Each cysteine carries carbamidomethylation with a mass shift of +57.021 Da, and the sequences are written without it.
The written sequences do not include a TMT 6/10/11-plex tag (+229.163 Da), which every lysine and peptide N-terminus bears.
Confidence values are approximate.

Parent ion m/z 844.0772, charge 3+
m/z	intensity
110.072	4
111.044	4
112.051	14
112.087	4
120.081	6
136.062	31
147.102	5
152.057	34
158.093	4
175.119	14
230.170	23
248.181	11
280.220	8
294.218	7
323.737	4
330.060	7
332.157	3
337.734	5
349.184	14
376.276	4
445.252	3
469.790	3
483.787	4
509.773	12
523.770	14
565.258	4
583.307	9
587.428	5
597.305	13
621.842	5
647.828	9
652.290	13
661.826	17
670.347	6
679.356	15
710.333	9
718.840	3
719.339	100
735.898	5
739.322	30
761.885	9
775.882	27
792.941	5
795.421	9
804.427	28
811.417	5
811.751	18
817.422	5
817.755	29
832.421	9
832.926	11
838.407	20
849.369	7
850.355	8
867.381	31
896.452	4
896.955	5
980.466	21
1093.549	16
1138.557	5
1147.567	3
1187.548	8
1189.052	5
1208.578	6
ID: KSY[Phospho]EFEDLLQSSSESSR
Probability correct: 0.99
Modified residues: phosphorylation on Y3
Chemical formula: C100[13C]8H171N24[15N]2O41P
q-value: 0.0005
Protein: DENN domain-containing protein 2A (DENND2A, Q9ULE3)
Location: 333-349
Organism: Homo sapiens
Neutral mass: 2529.210 Da
Residues the ladder does not order: Y3-E4, S13-E14
Ion assignments:
immonium R-NH3: 112.087
immonium F: 120.081
y1-NH3: 158.093
y1: 175.119
cleaved tag: 230.170
b1++: 294.218
y3-NH3: 332.157
b2++: 337.734
y3: 349.184
b4++: 523.770
y5: 565.258
b1: 587.428
b5++: 597.305
y6: 652.290
b6++: 661.826
b7-H2O++: 710.333
b7++: 719.339
y7: 739.322
b8++: 775.882
precursor-H3PO4+++: 811.417
b9++: 832.421
b9++ 13C: 832.926
precursor-NH3+++: 838.407
y8-H2O: 849.369
y8-NH3: 850.355
y8: 867.381
b10++: 896.452
b10++ 13C: 896.955
y9: 980.466
y10: 1093.549
y11: 1208.578

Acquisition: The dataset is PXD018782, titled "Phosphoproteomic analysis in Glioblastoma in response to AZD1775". The sample was prepared from Homo sapiens. Experimental condition: strain: patient-derived xenograft line GBM22; material: glioblastoma xenograft tumour tissue; health: glioblastoma; method: TMT6plex labelling. The proteins had been digested by trypsin. The fragmentation method was HCD.